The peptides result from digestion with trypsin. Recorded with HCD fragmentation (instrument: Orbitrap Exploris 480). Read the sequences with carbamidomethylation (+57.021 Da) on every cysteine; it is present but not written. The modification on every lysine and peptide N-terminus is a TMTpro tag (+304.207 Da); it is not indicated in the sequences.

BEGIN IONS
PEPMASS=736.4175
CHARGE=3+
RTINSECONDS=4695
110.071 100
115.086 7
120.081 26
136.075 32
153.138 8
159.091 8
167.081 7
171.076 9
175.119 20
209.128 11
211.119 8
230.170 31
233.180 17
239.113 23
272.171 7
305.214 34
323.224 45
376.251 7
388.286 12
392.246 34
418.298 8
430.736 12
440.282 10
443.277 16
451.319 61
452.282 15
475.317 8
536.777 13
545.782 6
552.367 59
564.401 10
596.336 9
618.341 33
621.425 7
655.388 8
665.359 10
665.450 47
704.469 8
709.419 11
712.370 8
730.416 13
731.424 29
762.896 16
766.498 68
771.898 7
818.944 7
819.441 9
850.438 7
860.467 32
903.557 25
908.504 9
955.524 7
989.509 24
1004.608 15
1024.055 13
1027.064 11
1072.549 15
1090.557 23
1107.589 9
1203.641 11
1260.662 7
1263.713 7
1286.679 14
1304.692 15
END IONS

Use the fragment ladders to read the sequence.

Precursor record: m/z 736.4175 | charge 3+ | neutral mass 2206.231 Da.

Start at 19.018 (water plus a proton) and follow the y series from the C-terminus:
y1 451.319: +432.301 = K(+304.21)
y2 552.367: +101.048 = T
y3 665.450: +113.083 = L/I
y4 766.498: +101.048 = T
y5 903.557: +137.059 = H
y6 1004.608: +101.051 = T
Remainder from the last y ion to MH+: 1202.63 = an unassigned stretch

Starting from a proton (1.007), the b series reads from the N-terminus:
b1 392.246: +391.239 = S with the terminal +304.21
b3 618.341: +226.095 = possibly E + P
b4 731.424: +113.083 = L/I
b5 860.467: +129.043 = E
b6 989.509: +129.042 = E
b7 1090.557: +101.048 = T
b8 1203.641: +113.084 = L/I
b9 1304.692: +101.051 = T

Putting the steps together: S[226.095 Da]LEETLTHTLTK. This is not a full sequence. L = Leu or Ile.

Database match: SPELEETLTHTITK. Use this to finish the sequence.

The gap of 226.095 is PE, calculated 226.095.
Peptide mass: 2206.234 Da (calculated).

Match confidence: confident
Explained peaks: 451.319 [y1] | 552.367 [y2] | 665.450 [y3] | 766.498 [y4] | 903.557 [y5] | 452.282 [y5 2+] | 1004.608 [y6] | 908.504 [y13 2+] | 392.246 [b1] | 618.341 [b3] | 731.424 [b4] | 860.467 [b5] | 989.509 [b6] | 1090.557 [b7] | 1203.641 [b8] | 1304.692 [b9] | 771.898 [b11 2+] | 443.277 [y5-H2O 2+] | 1072.549 [b7-H2O] | 1286.679 [b9-H2O] | 712.370 [b10-H2O 2+] | 762.896 [b11-H2O 2+] | 819.441 [b12-H2O 2+] | 730.416 [p-H2O 3+] | 211.119 [internal-TH-CO] | 239.113 [internal-TH] | 110.071 [H immonium] | 305.214 [cleaved tag]